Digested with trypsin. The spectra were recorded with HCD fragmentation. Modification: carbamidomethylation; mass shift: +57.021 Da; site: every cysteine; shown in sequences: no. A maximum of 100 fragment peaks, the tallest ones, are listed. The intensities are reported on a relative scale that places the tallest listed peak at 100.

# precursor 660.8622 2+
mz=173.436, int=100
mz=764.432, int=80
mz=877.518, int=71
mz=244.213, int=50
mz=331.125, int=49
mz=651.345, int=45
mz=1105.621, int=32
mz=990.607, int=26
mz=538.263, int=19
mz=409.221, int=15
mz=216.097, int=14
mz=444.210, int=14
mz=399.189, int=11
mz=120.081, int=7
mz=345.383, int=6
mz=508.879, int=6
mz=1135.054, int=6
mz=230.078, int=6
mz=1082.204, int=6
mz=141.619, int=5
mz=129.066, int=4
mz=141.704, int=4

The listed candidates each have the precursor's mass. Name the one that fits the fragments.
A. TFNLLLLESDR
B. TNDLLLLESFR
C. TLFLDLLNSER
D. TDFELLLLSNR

The answer is B, TNDLLLLESFR. Matched fragment ions of the b and y series: 0 for A, 10 for B, 0 for C and 0 for D.

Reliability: 99%
Peak labels:
| m/z | ion |
|---|---|
| 120.08 | immonium F |
| 216.10 | b2 |
| 230.08 | ND internal |
| 331.13 | b3 |
| 409.22 | y3 |
| 444.21 | b4 |
| 538.26 | y4 |
| 651.35 | y5 |
| 764.43 | y6 |
| 877.52 | y7 |
| 990.61 | y8 |
| 1105.62 | y9 |